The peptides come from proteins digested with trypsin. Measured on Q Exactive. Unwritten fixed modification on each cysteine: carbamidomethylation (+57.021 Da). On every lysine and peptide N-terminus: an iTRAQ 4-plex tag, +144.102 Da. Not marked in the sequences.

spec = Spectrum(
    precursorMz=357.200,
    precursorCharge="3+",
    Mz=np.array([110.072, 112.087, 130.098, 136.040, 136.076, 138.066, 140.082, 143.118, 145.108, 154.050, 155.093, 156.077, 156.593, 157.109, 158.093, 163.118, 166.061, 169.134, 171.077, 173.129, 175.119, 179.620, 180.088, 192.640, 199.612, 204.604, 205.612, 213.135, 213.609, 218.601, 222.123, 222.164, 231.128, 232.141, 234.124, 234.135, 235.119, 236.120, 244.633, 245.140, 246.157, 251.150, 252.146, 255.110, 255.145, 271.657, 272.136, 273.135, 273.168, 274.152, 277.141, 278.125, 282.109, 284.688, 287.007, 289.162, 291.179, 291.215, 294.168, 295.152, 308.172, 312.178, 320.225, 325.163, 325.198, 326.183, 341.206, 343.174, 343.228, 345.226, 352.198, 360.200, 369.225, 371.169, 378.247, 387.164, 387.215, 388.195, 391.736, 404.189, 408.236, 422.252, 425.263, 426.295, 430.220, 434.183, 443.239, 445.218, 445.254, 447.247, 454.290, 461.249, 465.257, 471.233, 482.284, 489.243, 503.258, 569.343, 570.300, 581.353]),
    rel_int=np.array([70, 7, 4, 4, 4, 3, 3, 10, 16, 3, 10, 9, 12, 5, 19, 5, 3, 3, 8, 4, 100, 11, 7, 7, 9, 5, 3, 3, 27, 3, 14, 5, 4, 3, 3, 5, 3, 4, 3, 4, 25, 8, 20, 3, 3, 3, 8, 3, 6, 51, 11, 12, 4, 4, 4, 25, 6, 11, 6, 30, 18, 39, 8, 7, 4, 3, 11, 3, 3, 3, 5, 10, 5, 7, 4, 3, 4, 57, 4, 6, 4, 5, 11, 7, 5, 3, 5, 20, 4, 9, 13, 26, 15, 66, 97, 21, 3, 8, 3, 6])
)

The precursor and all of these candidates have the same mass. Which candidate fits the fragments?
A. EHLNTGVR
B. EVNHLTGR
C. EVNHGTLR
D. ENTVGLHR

Choose D, ENTVGLHR.

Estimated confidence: 0.99
Explained peaks: y1 175.119, y2 312.178, y2 2+ 156.593, y3 425.263, y3 2+ 213.135, y4 482.284, y5 581.353, y5 2+ 291.179, b1 274.152, b2 388.195, b3 489.243, y1-H2O 157.109, y1-NH3 158.093, y2-H2O 294.168, y2-NH3 295.152, y3-NH3 408.236, y4-NH3 465.257, b2-NH3 371.169, b3-H2O 471.233, b4-H2O 570.300, a1 246.157, a2 360.200, a3 461.249, LH internal 251.150, GLH internal 308.172, imm. H 110.072, imm. R-NH3 112.087, whole tag 145.108